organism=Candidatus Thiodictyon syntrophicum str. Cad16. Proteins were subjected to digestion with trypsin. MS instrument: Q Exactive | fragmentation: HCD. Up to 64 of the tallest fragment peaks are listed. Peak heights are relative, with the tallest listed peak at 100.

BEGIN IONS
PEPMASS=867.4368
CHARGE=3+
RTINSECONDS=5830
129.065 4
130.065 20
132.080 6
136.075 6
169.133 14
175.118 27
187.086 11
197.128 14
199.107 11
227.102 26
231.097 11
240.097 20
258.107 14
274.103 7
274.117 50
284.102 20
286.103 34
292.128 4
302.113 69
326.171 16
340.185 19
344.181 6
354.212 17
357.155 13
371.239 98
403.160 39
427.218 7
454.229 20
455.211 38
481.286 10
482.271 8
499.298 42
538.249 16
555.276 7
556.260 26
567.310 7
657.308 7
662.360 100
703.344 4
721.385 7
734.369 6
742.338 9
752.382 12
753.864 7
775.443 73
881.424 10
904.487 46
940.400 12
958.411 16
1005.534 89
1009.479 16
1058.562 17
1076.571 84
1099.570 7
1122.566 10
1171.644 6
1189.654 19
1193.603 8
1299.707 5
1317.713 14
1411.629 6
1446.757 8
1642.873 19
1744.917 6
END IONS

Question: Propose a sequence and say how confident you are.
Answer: DWTPELDTPVEQLATEIYQPVR 99%

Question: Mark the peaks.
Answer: immonium Y 136.08 | PV-CO internal 169.13 | y1 175.12 | PV internal 197.13 | TP internal 199.11 | PE internal 227.10 | TE internal 231.10 | EQ-H2O internal 240.10 | EQ internal 258.11 | a2 274.12 | b2-H2O 284.10 | YQ internal 292.13 | b2 302.11 | PVE internal 326.17 | PEL internal 340.19 | TEI internal 344.18 | y3-NH3 354.21 | y3 371.24 | b3 403.16 | LDTP internal 427.22 | PVEQ internal 454.23 | PELD internal 455.21 | y4-H2O 481.29 | y4-NH3 482.27 | y4 499.30 | PELDT internal 556.26 | PVEQL internal 567.31 | y5 662.36 | b6 742.34 | y6 775.44 | y7 904.49 | b8-H2O 940.40 | b8 958.41 | y8 1005.53 | y9-H2O 1058.56 | y9 1076.57 | y19²⁺ 1099.57 | y10-H2O 1171.64 | y10 1189.65 | y11-H2O 1299.71 | y11 1317.71 | b12 1411.63 | y12 1446.76 | y14 1642.87

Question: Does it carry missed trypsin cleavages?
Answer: There are none.

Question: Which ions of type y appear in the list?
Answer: y1, y3, y4, y5, y6, y7, y8, y9, y10, y11, y12, y14 and y19.